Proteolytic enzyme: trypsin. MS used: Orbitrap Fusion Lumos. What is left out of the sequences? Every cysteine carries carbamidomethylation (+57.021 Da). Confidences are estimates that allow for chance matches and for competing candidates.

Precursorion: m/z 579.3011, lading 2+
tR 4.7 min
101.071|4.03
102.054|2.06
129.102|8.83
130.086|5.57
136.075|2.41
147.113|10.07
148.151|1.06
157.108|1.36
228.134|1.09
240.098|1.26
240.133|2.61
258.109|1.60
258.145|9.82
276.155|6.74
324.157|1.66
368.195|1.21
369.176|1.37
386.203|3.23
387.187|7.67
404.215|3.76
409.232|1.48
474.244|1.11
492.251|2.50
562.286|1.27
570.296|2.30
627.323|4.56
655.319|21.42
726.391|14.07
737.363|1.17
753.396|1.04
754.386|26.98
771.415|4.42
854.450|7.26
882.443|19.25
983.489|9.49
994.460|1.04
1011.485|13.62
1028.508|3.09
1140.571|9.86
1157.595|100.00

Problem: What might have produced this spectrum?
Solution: RFTSYVQEK (very strong, 99%)

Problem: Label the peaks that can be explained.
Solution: prec 1157.595; b6 754.386; b5 655.319; b7 882.443; a6 726.391; b8 1011.485; y1 147.113; y2-H2O 258.145; y8-H2O 983.489; y1-H2O 129.102; y3-NH3 387.187; a7 854.450; y2 276.155; y1-NH3 130.086; a5 627.323; Q immonium 101.071; y3 404.215; y3-H2O 386.203; b4 492.251; Y immonium 136.075; prec-H2O^2 570.296; E immonium 102.054; int. QE 258.109; int. QE-H2O 240.098; b6-NH3 737.363; b4-H2O 474.244; int. VQ 228.134; b8-NH3 994.460

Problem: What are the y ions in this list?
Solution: y1, y2 and y3.

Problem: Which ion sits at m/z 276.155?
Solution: Ion y2 is the peak at m/z 276.155: the last 2 residues (EK), charge 1+.

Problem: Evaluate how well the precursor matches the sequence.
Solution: The m/z should be 579.3011 in theory, so the error is 0.0 ppm.

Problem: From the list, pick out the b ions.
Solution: b4, b5, b6, b7 and b8.